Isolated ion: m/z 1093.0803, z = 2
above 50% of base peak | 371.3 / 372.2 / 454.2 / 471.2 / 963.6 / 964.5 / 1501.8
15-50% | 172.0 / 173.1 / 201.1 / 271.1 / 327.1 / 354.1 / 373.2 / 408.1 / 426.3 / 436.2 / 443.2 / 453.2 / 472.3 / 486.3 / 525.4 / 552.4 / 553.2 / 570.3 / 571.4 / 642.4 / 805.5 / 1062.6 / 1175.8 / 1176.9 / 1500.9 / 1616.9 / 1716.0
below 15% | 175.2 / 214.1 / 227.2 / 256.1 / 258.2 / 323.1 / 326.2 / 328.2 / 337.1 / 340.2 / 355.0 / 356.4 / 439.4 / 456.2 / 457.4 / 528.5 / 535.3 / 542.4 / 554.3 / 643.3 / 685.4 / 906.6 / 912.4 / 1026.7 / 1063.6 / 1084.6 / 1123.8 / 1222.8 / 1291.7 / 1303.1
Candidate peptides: {"SLGNVVDPLDLVGTYGVDPVR": "99%"}
Formula: C97H157N25O32
Theoretical neutral mass: 2184.1426 Da
Share of listed intensity explained: 52%
Backbone bonds with an ion: 14 of 20
Species: Methylorubrum extorquens
Precursor neutral mass: 2184.146 Da
Stretches of unproven order: S1-L2, N4-V5, P8-D10, G16-V17, P19-V20
Annotation:
a2: 173.1
y1: 175.2
b2: 201.1
b3: 258.2
b4-H2O: 354.1
y3: 371.3
b5-H2O: 453.2
b5-NH3: 454.2
b5: 471.2
b5 isotope: 472.3
y4: 486.3
a6: 542.4
b6-H2O: 552.4
b6: 570.3
y6: 642.4
y6 isotope: 643.3
b7: 685.4
y7: 805.5
y8: 906.6
y9: 963.6
y18(2+): 964.5
y10: 1062.6
y10 isotope: 1063.6
y11: 1175.8
y11 isotope: 1176.9
b12: 1222.8
y14: 1500.9

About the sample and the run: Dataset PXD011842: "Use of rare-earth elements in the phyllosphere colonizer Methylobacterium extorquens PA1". The material is from Methylorubrum extorquens PA1. Conditions of this sample: strain: PA1; material: bacterial cells. The digestion used trypsin. Mass spectrometer: Orbitrap Fusion. Fragmentation method: HCD. Expect fragment mass errors of up to 0.5 m/z.